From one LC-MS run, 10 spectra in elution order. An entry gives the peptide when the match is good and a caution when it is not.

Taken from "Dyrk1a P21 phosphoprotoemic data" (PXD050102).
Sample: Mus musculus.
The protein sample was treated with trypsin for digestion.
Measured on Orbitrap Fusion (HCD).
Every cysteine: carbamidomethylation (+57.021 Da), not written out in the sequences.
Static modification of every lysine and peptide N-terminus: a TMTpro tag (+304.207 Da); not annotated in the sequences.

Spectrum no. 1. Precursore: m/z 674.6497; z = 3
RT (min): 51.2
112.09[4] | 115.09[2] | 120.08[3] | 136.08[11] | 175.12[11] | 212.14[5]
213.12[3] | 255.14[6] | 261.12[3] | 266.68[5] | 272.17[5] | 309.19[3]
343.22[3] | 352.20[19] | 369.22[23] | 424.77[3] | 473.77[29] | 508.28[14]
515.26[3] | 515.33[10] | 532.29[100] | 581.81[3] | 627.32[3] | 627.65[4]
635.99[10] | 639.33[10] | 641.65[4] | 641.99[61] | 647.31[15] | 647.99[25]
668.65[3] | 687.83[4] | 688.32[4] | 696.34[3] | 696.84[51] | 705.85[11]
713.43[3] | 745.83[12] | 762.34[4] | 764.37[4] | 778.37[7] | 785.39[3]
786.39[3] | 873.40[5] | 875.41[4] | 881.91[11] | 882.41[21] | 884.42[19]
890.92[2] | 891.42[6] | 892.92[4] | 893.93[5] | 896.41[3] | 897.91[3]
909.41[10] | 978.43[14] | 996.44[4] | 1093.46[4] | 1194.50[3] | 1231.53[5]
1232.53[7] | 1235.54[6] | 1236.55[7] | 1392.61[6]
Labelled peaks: 175.12 -> y1, 272.17 -> y2, 369.22 -> y3, 532.29 -> y4, 647.31 -> y5, 762.34 -> y6, 909.41 -> y7, 266.68 -> b2++, 473.77 -> b6++, 688.32 -> b9++, 745.83 -> b10++, 255.14 -> y2-NH3, 352.20 -> y3-NH3, 515.26 -> y4-NH3, 978.43 -> y8-H3PO4, 1093.46 -> y9-H3PO4, 1194.50 -> y10-H3PO4, 1392.61 -> y12-H3PO4, 515.33 -> b2-NH3, 713.43 -> b4-NH3, 508.28 -> b7-H3PO4++, 581.81 -> b8-H3PO4++, 639.33 -> b9-H3PO4++, 696.84 -> b10-H3PO4++, 778.37 -> b11-H3PO4++, 641.99 -> prec-H3PO4+++, 668.65 -> prec-H2O+++, 261.12 -> internal-YP, 112.09 -> immonium R-NH3, 120.08 -> immonium F, 136.08 -> immonium Y
What it could be:
* ARPTTDS(ph)FDDYPPR	99%

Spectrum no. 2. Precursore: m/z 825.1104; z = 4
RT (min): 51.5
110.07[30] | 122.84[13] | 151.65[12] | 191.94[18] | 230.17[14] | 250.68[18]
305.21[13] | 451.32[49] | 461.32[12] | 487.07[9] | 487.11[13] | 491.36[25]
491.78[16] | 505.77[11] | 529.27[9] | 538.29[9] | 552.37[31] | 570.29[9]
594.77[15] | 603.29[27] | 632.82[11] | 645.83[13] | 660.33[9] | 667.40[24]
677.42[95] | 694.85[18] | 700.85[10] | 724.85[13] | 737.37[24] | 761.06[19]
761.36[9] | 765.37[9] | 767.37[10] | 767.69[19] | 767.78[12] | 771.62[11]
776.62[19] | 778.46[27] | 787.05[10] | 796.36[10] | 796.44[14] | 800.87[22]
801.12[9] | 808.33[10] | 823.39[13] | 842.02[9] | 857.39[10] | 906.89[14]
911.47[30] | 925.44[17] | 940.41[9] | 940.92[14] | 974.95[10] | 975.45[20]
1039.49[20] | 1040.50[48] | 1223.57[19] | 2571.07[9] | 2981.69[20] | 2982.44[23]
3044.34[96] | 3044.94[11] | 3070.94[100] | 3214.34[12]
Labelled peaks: 451.32 -> y1, 677.42 -> y3, 778.46 -> y4, 538.29 -> y6++, 694.85 -> y9++, 461.32 -> b1, 505.77 -> b6++, 570.29 -> b7++, 529.27 -> y6-H2O++, 700.85 -> b10-H3PO4++, 110.07 -> immonium H, 305.21 -> whole tag
What it could be:
* RPS(ph)TAIEEDDEDS(ph)PSECHTPEK	50%
* RPST(ph)AIEEDDEDS(ph)PSECHTPEK	40%
The site of the modification is ambiguous.

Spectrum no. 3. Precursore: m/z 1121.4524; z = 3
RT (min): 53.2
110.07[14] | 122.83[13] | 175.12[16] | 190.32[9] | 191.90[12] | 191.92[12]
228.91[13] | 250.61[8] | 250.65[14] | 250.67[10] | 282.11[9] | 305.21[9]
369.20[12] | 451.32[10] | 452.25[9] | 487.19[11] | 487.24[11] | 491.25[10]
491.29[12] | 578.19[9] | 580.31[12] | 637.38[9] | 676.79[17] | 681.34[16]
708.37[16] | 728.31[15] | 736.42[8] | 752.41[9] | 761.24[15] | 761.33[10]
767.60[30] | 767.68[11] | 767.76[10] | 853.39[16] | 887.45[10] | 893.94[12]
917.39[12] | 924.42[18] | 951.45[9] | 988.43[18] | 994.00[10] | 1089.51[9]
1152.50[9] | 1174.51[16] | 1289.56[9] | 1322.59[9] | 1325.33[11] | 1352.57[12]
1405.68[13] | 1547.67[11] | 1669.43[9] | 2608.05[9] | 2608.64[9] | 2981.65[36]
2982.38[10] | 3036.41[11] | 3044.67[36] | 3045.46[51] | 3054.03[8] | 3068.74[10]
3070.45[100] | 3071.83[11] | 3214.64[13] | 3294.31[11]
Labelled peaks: 175.12 -> y1, 369.20 -> y3, 917.39 -> y8, 988.43 -> y9, 1174.51 -> y10, 452.25 -> b1, 580.31 -> b3, 708.37 -> b4, 951.45 -> b6, 1352.57 -> b10, 681.34 -> y6-CH4SO, 853.39 -> y8-CH4SO, 924.42 -> y9-CH4SO, 1322.59 -> y12-CH4SO, 887.45 -> b6-CH4SO, 1547.67 -> b12-CH4SO, 110.07 -> immonium H, 305.21 -> whole tag
What it could be:
* M(ox)GAQQDDGNDVCPTS(ph)PDWAGDM(ox)TQGHR	85%

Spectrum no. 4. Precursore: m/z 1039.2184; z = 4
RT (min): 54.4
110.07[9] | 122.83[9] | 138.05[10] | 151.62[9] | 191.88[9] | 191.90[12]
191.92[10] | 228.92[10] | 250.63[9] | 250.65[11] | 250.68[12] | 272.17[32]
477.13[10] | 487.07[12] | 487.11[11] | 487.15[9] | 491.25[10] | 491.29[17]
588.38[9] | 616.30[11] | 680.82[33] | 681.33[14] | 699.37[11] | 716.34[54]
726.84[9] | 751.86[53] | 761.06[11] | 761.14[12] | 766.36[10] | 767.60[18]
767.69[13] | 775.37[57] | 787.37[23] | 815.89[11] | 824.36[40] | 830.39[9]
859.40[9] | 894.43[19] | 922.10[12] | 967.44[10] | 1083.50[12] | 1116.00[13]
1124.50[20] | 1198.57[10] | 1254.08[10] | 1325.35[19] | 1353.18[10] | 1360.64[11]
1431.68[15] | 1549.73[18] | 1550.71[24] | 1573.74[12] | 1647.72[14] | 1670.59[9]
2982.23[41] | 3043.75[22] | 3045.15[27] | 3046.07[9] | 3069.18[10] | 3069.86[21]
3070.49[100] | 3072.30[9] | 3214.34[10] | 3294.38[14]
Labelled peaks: 272.17 -> y2, 1647.72 -> y15, 824.36 -> y15++, 699.37 -> b4, 616.30 -> b10++, 1360.64 -> b11, 680.82 -> b11++, 1431.68 -> b12, 716.34 -> b12++, 751.86 -> b13++, 1573.74 -> b14, 787.37 -> b14++, 815.89 -> b15++, 859.40 -> b16++, 967.44 -> b18++, 1254.08 -> b24++, 894.43 -> y8-H3PO4, 726.84 -> y14-H3PO4++, 1549.73 -> y15-H3PO4, 775.37 -> y15-H3PO4++, 1124.50 -> b22-H2O++, 110.07 -> immonium H
What it could be:
* EGAHTSGASEEAAAGSSESGSTLQPPSADSTPDVNQS(ph)PR	75%
* EGAHTSGASEEAAAGSSESGSTLQPPSADST(ph)PDVNQSPR	5%
The site of the modification is ambiguous.

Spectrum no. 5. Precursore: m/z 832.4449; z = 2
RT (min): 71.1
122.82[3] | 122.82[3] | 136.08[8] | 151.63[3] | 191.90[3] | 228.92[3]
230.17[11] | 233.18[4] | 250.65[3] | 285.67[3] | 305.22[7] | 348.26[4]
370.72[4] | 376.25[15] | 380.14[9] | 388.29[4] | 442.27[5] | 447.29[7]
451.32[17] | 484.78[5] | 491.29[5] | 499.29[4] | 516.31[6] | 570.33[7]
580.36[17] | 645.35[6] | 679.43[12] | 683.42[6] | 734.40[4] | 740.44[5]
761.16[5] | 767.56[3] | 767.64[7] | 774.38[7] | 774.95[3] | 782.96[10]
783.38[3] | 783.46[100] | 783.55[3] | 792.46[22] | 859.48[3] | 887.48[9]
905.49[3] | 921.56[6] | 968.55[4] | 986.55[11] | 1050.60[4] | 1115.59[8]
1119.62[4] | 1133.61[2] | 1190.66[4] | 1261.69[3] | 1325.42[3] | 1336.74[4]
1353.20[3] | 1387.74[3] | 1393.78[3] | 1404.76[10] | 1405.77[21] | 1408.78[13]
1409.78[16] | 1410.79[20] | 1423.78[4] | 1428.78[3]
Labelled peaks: 451.32 -> y1, 580.36 -> y2, 679.43 -> y3, 921.56 -> y5, 1050.60 -> y6, 376.25 -> b1, 447.29 -> b2, 1119.62 -> y7-H3PO4, 1190.66 -> y8-H3PO4, 516.31 -> b3-H3PO4, 645.35 -> b4-H3PO4, 887.48 -> b6-H3PO4, 986.55 -> b7-H3PO4, 1115.59 -> b8-H3PO4, 348.26 -> a1, 783.46 -> prec-H3PO4++, 305.22 -> whole tag
What it could be:
* AAS(ph)EELVEK	99%

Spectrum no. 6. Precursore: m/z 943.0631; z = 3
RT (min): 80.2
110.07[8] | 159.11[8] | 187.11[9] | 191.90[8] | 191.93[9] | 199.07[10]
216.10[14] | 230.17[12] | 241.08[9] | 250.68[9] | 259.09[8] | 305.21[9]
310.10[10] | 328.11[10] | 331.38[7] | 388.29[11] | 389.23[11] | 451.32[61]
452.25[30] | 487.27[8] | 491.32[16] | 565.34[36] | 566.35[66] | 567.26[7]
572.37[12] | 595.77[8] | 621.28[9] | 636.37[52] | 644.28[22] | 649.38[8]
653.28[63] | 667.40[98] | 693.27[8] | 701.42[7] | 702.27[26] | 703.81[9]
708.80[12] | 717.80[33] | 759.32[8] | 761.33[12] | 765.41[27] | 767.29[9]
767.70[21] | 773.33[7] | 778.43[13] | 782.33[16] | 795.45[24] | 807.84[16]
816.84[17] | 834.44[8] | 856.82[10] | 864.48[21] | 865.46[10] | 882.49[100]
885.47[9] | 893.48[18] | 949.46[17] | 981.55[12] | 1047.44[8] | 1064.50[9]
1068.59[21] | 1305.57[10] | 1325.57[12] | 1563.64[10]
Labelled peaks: 451.32 -> y1, 566.35 -> y2, 667.40 -> y3, 795.45 -> y4, 882.49 -> y5, 981.55 -> y6, 1068.59 -> y7, 452.25 -> b1, 565.34 -> b2, 636.37 -> b3, 765.41 -> b4, 1047.44 -> b6, 649.38 -> y3-H2O, 778.43 -> y4-NH3, 389.23 -> y4-H2O++, 864.48 -> y5-H2O, 865.46 -> y5-NH3, 572.37 -> b3-CH4SO, 701.42 -> b4-CH4SO, 834.44 -> b5-H3PO4, 949.46 -> b6-H3PO4, 1064.50 -> b7-H3PO4, 159.11 -> internal-SV-CO, 187.11 -> internal-SV, 216.10 -> internal-SQ, 241.08 -> internal-EE-H2O, 259.09 -> internal-EE, 305.21 -> whole tag
What it could be:
* M(ox)LAES(ph)DDS(ph)GDEESVSQTDK	99%

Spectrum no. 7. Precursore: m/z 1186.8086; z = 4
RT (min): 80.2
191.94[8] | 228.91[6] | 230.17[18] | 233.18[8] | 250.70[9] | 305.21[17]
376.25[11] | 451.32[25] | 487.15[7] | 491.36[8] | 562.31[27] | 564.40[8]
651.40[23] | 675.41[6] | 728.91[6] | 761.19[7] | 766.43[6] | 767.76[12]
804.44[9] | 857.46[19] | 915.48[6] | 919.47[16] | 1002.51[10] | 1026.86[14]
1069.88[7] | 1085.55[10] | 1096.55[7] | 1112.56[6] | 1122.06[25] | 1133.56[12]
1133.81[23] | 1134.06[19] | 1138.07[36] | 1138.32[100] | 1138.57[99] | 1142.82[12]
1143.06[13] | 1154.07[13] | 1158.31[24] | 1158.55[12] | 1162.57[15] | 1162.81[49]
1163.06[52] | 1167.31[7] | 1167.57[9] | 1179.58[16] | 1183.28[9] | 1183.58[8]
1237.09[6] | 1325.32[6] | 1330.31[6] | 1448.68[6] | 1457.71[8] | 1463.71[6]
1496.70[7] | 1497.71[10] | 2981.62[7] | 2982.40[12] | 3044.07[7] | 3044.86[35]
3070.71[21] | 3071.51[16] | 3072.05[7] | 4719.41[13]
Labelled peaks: 451.32 -> y1, 651.40 -> y3, 766.43 -> y4, 728.91 -> y7++, 857.46 -> y9++, 1122.06 -> y14++, 376.25 -> b1, 562.31 -> b3, 675.41 -> b4, 804.44 -> b5, 919.47 -> b6, 1002.51 -> b7-H3PO4, 305.21 -> whole tag
What it could be:
* AADLEDT(ph)T(ph)EEETAKDNGEVEDQEEKEDAEK	40%
* AADLEDT(ph)TEEET(ph)AKDNGEVEDQEEKEDAEK	35%
* AADLEDTT(ph)EEET(ph)AKDNGEVEDQEEKEDAEK	15%
The site of the modification is ambiguous.

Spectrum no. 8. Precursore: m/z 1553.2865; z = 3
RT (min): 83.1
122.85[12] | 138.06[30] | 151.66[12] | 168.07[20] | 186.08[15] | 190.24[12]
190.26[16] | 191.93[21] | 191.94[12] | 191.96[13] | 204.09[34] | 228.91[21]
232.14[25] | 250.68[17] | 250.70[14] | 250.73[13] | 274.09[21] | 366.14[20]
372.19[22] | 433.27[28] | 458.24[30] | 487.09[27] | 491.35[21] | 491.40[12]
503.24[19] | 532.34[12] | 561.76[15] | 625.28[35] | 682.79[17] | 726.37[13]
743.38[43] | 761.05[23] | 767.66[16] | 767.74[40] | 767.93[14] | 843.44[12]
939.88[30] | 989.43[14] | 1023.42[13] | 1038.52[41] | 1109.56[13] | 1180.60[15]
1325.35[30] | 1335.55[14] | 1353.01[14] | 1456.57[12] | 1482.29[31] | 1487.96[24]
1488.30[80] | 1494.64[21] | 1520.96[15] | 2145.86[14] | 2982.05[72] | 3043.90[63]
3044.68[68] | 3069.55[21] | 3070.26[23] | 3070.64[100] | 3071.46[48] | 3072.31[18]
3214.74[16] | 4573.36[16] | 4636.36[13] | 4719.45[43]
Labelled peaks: 232.14 -> y2, 458.24 -> y4, 743.38 -> y6, 372.19 -> y6++, 503.24 -> y8++, 625.28 -> y10++, 682.79 -> y11++, 433.27 -> b1, 532.34 -> b2, 1038.52 -> b6, 1109.56 -> b7, 1180.60 -> b8, 939.88 -> y16-NH3++
What it could be:
* QVNYNDAAQEDQDNQS(ph)EYS(ph)VGSEEEDEDFDERPEGR	20%
* QVNYNDAAQEDQDNQS(ph)EYSVGS(ph)EEEDEDFDERPEGR	20%
* QVNYNDAAQEDQDNQSEYS(ph)VGS(ph)EEEDEDFDERPEGR	20%
* QVNYNDAAQEDQDNQS(ph)EY(ph)SVGSEEEDEDFDERPEGR	10%
The site of the modification is ambiguous.

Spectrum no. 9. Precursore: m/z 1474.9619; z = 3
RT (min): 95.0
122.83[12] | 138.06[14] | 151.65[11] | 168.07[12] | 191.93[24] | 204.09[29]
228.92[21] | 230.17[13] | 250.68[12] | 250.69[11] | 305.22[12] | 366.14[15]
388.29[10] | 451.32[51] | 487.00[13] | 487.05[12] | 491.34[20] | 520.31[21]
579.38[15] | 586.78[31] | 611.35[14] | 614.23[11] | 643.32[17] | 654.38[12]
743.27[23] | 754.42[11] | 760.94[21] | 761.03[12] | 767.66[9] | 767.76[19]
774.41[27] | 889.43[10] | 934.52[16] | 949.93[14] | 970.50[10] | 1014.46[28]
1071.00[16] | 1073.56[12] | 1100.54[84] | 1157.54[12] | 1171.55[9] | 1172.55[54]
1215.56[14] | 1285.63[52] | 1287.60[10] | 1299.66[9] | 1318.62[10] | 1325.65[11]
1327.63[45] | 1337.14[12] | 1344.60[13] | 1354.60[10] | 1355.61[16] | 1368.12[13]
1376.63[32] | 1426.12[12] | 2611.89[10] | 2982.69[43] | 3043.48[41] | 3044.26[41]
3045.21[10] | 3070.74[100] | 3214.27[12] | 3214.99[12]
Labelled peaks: 451.32 -> y1, 611.35 -> y2, 774.41 -> y3, 889.43 -> y4, 1100.54 -> y6, 1215.56 -> y7, 1344.60 -> y8, 520.31 -> b3, 754.42 -> b5, 970.50 -> b7, 1172.55 -> b9, 586.78 -> b9++, 1285.63 -> b10, 643.32 -> b10++, 305.22 -> whole tag
What it could be:
* GSAPHSESDIPEQEEEILGS(ph)DDDEQEDPNDYCK	90%

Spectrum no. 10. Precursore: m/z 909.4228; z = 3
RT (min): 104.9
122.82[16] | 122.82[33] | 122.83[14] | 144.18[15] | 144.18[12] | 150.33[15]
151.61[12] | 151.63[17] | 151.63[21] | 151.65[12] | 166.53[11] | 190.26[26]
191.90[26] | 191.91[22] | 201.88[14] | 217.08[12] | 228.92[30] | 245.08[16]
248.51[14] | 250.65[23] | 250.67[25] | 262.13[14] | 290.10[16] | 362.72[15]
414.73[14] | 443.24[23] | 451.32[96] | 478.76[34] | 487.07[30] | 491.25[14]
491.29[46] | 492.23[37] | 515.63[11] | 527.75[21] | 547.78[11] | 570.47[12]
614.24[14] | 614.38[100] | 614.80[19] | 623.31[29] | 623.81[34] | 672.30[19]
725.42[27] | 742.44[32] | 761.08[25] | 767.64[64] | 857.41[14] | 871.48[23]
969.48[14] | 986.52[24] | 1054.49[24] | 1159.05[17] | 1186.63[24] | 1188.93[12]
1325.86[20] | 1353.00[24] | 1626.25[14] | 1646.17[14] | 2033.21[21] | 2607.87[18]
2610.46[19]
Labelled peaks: 451.32 -> y1, 614.38 -> y2, 742.44 -> y3, 871.48 -> y4, 986.52 -> y5, 1186.63 -> y7, 857.41 -> b5, 725.42 -> y3-NH3, 969.48 -> y5-NH3, 1054.49 -> b8-H3PO4, 290.10 -> internal-SSD
What it could be:
* TGS(ph)NIS(ph)GASSDVSLDEQYK	55%
* T(ph)GSNIS(ph)GASSDVSLDEQYK	35%
The site of the modification is ambiguous.